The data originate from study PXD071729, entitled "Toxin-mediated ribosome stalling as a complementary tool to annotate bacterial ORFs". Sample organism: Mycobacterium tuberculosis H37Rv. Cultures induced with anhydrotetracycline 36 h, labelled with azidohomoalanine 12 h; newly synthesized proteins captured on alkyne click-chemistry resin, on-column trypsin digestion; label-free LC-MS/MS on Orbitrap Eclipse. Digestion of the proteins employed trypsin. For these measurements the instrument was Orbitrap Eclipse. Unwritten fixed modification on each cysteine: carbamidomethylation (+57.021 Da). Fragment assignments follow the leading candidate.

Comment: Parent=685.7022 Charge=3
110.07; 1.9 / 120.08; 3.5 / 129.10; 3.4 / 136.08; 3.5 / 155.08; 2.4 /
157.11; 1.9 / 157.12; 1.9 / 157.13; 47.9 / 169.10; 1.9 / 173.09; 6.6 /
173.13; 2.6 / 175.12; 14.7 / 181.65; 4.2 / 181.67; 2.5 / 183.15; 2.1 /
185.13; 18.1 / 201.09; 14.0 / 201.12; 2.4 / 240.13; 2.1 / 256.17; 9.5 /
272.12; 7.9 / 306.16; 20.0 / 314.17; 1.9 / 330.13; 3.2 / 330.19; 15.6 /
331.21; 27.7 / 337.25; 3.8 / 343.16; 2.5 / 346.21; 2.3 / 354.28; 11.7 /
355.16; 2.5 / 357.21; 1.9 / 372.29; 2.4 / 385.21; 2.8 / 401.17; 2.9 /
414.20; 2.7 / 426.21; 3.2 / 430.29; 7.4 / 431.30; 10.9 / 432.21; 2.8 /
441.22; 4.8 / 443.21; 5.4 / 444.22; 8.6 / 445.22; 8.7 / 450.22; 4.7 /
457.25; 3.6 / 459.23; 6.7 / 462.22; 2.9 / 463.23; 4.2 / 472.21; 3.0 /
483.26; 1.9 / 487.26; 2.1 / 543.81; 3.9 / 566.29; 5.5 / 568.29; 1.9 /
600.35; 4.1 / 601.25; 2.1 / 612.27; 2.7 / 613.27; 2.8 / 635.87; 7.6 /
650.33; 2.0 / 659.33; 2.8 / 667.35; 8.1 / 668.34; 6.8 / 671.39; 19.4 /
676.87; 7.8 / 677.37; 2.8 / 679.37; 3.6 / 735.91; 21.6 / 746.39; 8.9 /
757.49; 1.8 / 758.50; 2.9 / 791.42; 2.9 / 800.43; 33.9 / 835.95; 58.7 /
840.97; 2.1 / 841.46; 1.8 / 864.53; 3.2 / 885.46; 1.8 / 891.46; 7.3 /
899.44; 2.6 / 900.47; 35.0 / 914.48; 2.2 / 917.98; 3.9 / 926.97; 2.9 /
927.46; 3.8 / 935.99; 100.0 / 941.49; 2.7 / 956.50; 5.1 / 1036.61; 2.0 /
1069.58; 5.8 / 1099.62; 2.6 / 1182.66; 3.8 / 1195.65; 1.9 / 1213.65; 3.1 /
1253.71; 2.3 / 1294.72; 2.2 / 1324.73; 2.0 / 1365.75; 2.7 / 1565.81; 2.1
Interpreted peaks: 157.11 -> y1-18; 157.13 -> a2; 173.09 -> AE-28 internal; 175.12 -> y1; 185.13 -> b2; 201.09 -> AE internal; 256.17 -> b3; 272.12 -> AEA internal; 306.16 -> y2; 314.17 -> IAE internal; 330.13 -> EAE internal; 357.21 -> a4; 385.21 -> b4; 401.17 -> AEAE internal; 487.26 -> y8^2+; 543.81 -> y9^2+; 600.35 -> y10^2+; 635.87 -> y11^2+; 671.39 -> y12^2+; 735.91 -> y13^2+; 746.39 -> y6; 791.42 -> y14-18^2+; 800.43 -> y14^2+; 835.95 -> y15^2+; 885.46 -> y7-17; 891.46 -> y16-18^2+; 900.47 -> y16^2+; 935.99 -> y17^2+; 956.50 -> y8-17; 1069.58 -> y9-17; 1182.66 -> y10-17; 1253.71 -> y11-17; 1324.73 -> y12-17
First choice: AIAEAEEAALLARPTIEMR
Conf.: confident
Bond coverage: 13 of 18
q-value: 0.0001
Source protein: NADH-quinone oxidoreductase subunit B (nuoB, P9WJH1)
Position in protein: 162-180
Taxon: Mycobacterium tuberculosis